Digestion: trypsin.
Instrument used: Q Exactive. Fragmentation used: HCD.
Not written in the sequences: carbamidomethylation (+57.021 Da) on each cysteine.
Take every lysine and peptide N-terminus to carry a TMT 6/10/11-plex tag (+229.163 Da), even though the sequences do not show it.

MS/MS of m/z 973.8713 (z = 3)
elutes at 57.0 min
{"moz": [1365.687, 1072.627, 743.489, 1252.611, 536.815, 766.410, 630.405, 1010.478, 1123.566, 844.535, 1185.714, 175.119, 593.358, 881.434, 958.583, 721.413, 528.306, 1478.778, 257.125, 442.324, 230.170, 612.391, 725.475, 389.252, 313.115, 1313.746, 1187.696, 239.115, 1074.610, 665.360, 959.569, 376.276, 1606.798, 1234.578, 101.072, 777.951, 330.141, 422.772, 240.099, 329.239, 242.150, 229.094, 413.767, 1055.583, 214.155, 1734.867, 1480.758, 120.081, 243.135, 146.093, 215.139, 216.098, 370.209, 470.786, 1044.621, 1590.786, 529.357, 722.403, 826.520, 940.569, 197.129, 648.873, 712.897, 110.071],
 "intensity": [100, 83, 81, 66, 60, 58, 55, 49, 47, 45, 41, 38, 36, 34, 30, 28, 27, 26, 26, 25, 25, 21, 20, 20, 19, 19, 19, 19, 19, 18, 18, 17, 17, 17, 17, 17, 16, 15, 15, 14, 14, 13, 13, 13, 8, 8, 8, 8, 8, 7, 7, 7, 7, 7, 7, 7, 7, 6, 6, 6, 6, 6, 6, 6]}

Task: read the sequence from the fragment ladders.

With a charge of 3+, the precursor at m/z 973.8713 amounts to 2918.592 Da as a neutral molecule.

From the C-terminus, the y series, with water plus one proton (19.018) as its origin:
y1 175.119: +156.101 = R
y3 389.252: +214.133 = perhaps L/I + T (order unknown)
y5 665.360: +276.108 = perhaps E + F (order unknown)
y6 766.410: +101.050 = T
y7 881.434: +115.024 = D
y8 1010.478: +129.044 = E
y9 1123.566: +113.088 = L/I
y10 1252.611: +129.045 = E
y11 1365.687: +113.076 = L/I
y12 1478.778: +113.091 = L/I
Intact peptide (MH+) less the final y ion: 1440.82 = a gap that this step does not resolve

The b series goes from the N-terminus, and its starting value is a proton (1.007):
b1 329.239: +328.232 = V with the terminal +229.16
b2 442.324: +113.085 = L/I
b3 529.357: +87.033 = S
b4 630.405: +101.048 = T
b5 743.489: +113.084 = L/I
b6 844.535: +101.046 = T
b7 958.583: +114.048 = N
b8 1072.627: +114.044 = N
b9 1185.714: +113.087 = L/I

The complement of y 1478.778 lies 256.11 from b 1185.714: possibly Q + Q

These steps get as far as VLSTLTNNL[256.11]LLELEDT[276.108][214.133]R, leaving the gaps open. Leu and Ile weigh the same, so both are written L.

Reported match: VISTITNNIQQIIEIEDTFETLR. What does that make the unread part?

256.11 = QQ (calculated 256.117)
276.108 = FE (calculated 276.111)
214.133 = TL (calculated 214.132)
Total: 2918.580 Da calculated, 2918.592 Da from the precursor.

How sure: secure
Marked peaks:
- y11+, 1365.687
- b8+, 1072.627
- b5+, 743.489
- y10+, 1252.611
- y6+, 766.410
- b4+, 630.405
- y8+, 1010.478
- y9+, 1123.566
- b6+, 844.535
- b9+, 1185.714
- y1+, 175.119
- y7+, 881.434
- b7+, 958.583
- y12+, 1478.778
- internal QQ, 257.125
- b2+, 442.324
- whole tag, 230.170
- b4-H2O+, 612.391
- b5-H2O+, 725.475
- y3+, 389.252
- b10+, 1313.746
- y5+, 665.360
- immonium Q, 101.072
- internal TNN, 330.141
- b1+, 329.239
- internal IQ, 242.150
- internal NN, 229.094
- b8-NH3+, 1055.583
- internal IQ-CO, 214.155
- immonium F, 120.081
- internal IE, 243.135
- internal TI, 215.139
- internal TN, 216.098
- internal IQQ, 370.209
- a8+, 1044.621
- b3+, 529.357
- b6-H2O+, 826.520
- b7-H2O+, 940.569
- internal TI-H2O, 197.129